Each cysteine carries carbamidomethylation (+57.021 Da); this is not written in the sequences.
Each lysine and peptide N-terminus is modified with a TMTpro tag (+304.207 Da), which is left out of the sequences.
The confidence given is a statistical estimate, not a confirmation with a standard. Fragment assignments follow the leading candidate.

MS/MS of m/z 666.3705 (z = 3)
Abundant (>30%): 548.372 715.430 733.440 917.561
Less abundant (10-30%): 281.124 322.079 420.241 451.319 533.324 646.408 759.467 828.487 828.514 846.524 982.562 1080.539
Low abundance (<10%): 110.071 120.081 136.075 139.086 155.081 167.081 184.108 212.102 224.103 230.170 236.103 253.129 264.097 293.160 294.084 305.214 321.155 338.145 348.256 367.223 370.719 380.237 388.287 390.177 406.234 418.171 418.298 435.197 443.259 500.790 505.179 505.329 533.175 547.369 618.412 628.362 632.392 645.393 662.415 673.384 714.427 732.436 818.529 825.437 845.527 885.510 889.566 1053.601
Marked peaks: internal-PG 155.081, internal-PN-CO 184.108, internal-PN 212.102, cleaved tag 305.214, internal-PGS[+79.9663] 322.079, y4++ 380.237, b1 420.241, y6-H3PO4++ 443.259, y1 451.319, a2 505.329, internal-PGS[+79.9663]PN 533.175, b2 533.324, y2 548.372, a3 618.412, y3-NH3 645.393, b3 646.408, y3 662.415, b4-H2O 715.430, b4 733.440, y4 759.467, a5 818.529, y5-H3PO4 828.487, b5-H2O 828.514, b5 846.524, y6-H3PO4 885.510, a6 889.566, b6 917.561, y7-H3PO4 982.562, y8-H3PO4 1053.601, y7 1080.539
Candidates: {"DIISLAPGS[+79.9663]PNPK": "secure"}
Modifications: phosphorylation on S9
Chemical formula: C74[13C]14H148N17[15N]4O28P
Calculated monoisotopic mass: 1996.0891 Da
Precursor error: +0.3 ppm
Explained intensity: 79%
Bonds covered: 10 of 12
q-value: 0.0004
Source protein: Kynurenine/alpha-aminoadipate aminotransferase, mitochondrial (Aadat, Q64602)
Residues whose order the peaks leave open: P7-S9

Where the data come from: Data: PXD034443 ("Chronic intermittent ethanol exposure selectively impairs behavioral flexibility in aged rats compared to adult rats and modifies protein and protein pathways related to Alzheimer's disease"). Sample source (organism): Rattus norvegicus. Recorded for this sample: material: hippocampus; time: aged (70 weeks old at start); extract: phosphopeptide enrichment; tmt mix: ethanol gavage and water gavage rats; fraction: 4. The enzyme used for digestion was trypsin. The experiment used Q Exactive HF as its mass spectrometer.